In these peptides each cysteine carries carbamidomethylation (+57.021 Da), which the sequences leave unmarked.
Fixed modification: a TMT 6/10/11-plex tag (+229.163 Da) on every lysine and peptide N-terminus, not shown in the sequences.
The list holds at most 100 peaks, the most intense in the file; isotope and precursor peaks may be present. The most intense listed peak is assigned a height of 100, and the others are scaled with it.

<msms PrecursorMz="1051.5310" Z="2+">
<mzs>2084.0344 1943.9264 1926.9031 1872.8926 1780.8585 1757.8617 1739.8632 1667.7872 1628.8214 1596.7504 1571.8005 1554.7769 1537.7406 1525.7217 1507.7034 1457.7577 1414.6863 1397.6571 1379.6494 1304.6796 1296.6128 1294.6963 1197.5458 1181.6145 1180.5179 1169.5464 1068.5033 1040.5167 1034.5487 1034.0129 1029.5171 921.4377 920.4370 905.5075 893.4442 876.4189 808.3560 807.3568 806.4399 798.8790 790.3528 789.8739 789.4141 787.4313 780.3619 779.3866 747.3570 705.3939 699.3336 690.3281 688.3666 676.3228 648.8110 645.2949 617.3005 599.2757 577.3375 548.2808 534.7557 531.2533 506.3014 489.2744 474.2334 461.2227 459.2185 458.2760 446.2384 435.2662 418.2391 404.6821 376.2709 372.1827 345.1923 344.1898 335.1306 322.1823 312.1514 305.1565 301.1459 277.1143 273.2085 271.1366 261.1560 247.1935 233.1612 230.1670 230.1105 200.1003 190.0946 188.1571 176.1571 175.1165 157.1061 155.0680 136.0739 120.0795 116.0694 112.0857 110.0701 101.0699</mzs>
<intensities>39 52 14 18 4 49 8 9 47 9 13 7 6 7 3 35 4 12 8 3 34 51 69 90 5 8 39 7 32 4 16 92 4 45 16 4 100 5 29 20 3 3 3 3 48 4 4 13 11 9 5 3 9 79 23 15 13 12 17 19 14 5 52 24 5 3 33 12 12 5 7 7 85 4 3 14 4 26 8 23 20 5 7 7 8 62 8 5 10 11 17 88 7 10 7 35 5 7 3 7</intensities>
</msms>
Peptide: DEGNYIFEVTQAALFR
Assignment confidence: 90%
Calculated monoisotopic mass: 2101.0683 Da
Backbone bonds with an ion: 15 of 15
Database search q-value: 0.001
Protein: Uncharacterized protein (NEMVEDRAFT_v1g241555, A7RYG2)
Location: 264-279
Order taken from the database: none
Annotated peaks: 175.1165: y1, 322.1823: y2, 435.2662: y3, 506.3014: y4, 577.3375: y5, 705.3939: y6, 806.4399: y7, 905.5075: y8, 1034.5487: y9, 1181.6145: y10, 1294.6963: y11, 1457.7577: y12, 1571.8005: y13, 1628.8214: y14, 1757.8617: y15, 345.1923: b1, 474.2334: b2, 531.2533: b3, 645.2949: b4, 808.3560: b5, 921.4377: b6, 1068.5033: b7, 1197.5458: b8, 1296.6128: b9, 1397.6571: b10, 1525.7217: b11, 1596.7504: b12, 1667.7872: b13, 1780.8585: b14, 157.1061: y1-H2O, 305.1565: y2-NH3, 418.2391: y3-NH3, 489.2744: y4-NH3, 688.3666: y6-NH3, 789.4141: y7-NH3, 1554.7769: y13-NH3, 1739.8632: y15-H2O, 790.3528: b5-H2O, 1180.5179: b8-NH3, 1379.6494: b10-H2O, 1507.7034: b11-H2O, 446.2384: a2, 617.3005: a4, 780.3619: a5, 893.4442: a6, 1040.5167: a7, 1169.5464: a8, 200.1003: internal QA, 230.1105: internal TQ, 233.1612: internal IF-CO, 261.1560: internal IF, 271.1366: internal QAA, 277.1143: internal FE, 301.1459: internal TQA, 335.1306: internal GNY, 372.1827: internal TQAA, 101.0699: imm. Q, 112.0857: imm. R-NH3, 120.0795: imm. F, 136.0739: imm. Y, 230.1670: intact tag

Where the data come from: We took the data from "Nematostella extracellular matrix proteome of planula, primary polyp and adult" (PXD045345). Source organism: Nematostella vectensis. The digestion used trypsin. Acquisition instrument: Q Exactive.